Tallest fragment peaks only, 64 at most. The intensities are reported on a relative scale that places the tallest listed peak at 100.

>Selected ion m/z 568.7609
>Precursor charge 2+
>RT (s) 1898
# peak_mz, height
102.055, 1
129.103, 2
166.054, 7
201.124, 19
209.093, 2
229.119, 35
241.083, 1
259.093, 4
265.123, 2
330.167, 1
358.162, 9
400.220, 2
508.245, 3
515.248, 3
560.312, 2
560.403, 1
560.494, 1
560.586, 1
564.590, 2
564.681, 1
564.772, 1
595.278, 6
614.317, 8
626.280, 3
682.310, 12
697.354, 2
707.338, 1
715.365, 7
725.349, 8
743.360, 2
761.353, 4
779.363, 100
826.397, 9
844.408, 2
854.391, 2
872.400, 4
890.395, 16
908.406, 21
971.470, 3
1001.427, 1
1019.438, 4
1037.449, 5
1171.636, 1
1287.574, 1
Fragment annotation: y1 at 166.054, y2 at 265.123, y4 at 508.245, y5 at 595.278, y6 at 682.310, y7 at 779.363, y8 at 908.406, y9 at 1037.449, b2 at 229.119, b3 at 358.162, b8 at 872.400, b9 at 971.470, y7-CH4SO at 715.365, y7-H2O at 761.353, y8-H2O at 890.395, y9-H2O at 1019.438, b8-H2O at 854.391, a2 at 201.124, a3 at 330.167, a8 at 844.408, internal EE-H2O at 241.083, internal EE at 259.093, internal PSSK at 400.220, internal PSSKD at 515.248, internal PSSKDV at 614.317, E immonium at 102.055
Shortlist:
- VEEPSSKDVM[+15.9949]	99%
Mods: oxidation on M10
Elemental formula: C46H77N11O20S
Theoretical neutral mass: 1135.5067 Da
Precursor mass error: +0.5 ppm
Explained intensity: 87%
Bonds covered: 8 of 9
Protein: Chromogranin-A (CHGA, P10645)
Residues: 121-130
Precursor neutral mass: 1135.507 Da
Order not fixed by the main ion series: K7-D8

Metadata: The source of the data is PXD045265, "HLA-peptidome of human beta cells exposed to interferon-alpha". In terms of species, the sample is from Homo sapiens. Conditions of this sample: strain: ECN90 beta-cell line; material: pancreatic beta cells; treatment: interferon-alpha; fraction: even HPLC fractions pool. The spectra come from peptides that were not subjected to protease digestion. These spectra were measured on Q Exactive HF.